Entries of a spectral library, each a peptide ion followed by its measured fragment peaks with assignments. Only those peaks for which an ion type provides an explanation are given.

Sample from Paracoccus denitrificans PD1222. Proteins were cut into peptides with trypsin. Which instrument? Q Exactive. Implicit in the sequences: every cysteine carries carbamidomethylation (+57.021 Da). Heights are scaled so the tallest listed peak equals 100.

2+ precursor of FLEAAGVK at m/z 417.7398
72.082=3 = immonium V
84.082=2 = immonium K-NH3
86.097=27 = immonium L/I
120.081=100 = immonium F
129.103=5 = y1-H2O
130.086=3 = y1-NH3
147.113=8 = y1
215.139=1 = LE-CO internal
233.165=45 = a2
243.134=2 = LE internal
246.181=3 = y2
261.160=8 = b2
299.172=1 = AAGV internal
303.203=6 = y3
329.145=3 = EAAG internal
374.240=6 = y4
445.278=9 = y5
556.309=6 = y6-H2O
574.320=32 = y6
687.404=11 = y7
Est. probability: 99%

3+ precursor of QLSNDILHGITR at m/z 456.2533
101.072=10 = a1
110.072=75 = immonium H
112.087=3 = immonium R-NH3
158.092=3 = y1-NH3
171.113=1 = GI internal
173.128=3 = LS-CO internal
174.088=3 = SN-CO internal
175.119=17 = y1
184.072=4 = SN-H2O internal
195.089=5 = HG internal
199.181=4 = IL-CO internal
201.124=11 = LS internal
202.083=16 = SN internal
214.155=28 = a2
223.155=3 = LH-CO internal
224.140=11 = b2-H2O
225.124=14 = b2-NH3
227.175=1 = IL internal
229.118=4 = DI internal
230.078=11 = ND internal
242.150=5 = b2
251.151=7 = LH internal
259.140=8 = y2-NH3
276.167=8 = y2
292.169=73 = y5++
297.158=4 = LSN-H2O internal
299.099=2 = SND-H2O internal
308.171=4 = LHG internal
311.171=1 = b3-H2O
312.155=5 = b3-NH3
315.166=1 = LSN internal
317.110=35 = SND internal
343.162=7 = NDI internal
348.712=23 = y6++
364.235=1 = ILH internal
389.251=8 = y3
405.254=11 = y7++
425.212=5 = b4-H2O
429.246=3 = y4-NH3
430.194=10 = LSND internal
446.273=100 = y4
450.250=22 = precursor-H2O+++
452.237=1 = b8-H2O++
462.767=16 = y8++
480.750=3 = b9-H2O++
511.277=7 = y9-NH3++
519.788=8 = y9++
540.242=45 = b5-H2O
554.299=3 = y10-H2O++
554.795=10 = y10-NH3++
563.304=32 = y10++
566.308=5 = y5-NH3
583.332=92 = y5
653.326=25 = b6-H2O
696.415=49 = y6
766.412=13 = b7-H2O
809.500=9 = y7
924.525=7 = y8
Est. probability: 99%

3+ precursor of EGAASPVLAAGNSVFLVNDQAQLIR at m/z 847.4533
175.119=59 = y1
185.165=6 = VL-CO internal
187.072=14 = b2
197.128=16 = PV internal
200.104=5 = QA internal
213.160=4 = VL internal
233.165=13 = FL-CO internal
240.098=7 = b3-H2O
258.109=13 = b3
261.160=16 = FL internal
288.203=21 = y2
310.213=6 = PVL internal
311.135=7 = b4-H2O
329.147=13 = b4
398.168=27 = b5-H2O
401.288=23 = y3
416.177=20 = b5
529.347=19 = y4
594.289=6 = b7-H2O
600.387=24 = y5
612.302=6 = b7
707.377=6 = b8-H2O
711.407=5 = y6-NH3
725.387=8 = b8
728.450=30 = y6
796.422=16 = b9
843.469=29 = y7
867.452=5 = b10
940.481=14 = y8-NH3
957.514=100 = y8
1039.558=5 = y9-NH3
1056.582=53 = y9
1107.550=18 = b13-H2O
1125.558=7 = b13
1152.639=6 = y10-NH3
1169.670=26 = y10
1207.607=7 = b14-NH3
1224.622=14 = b14
1316.726=40 = y11
1317.729=40 = y11 M+1
Est. probability: 99%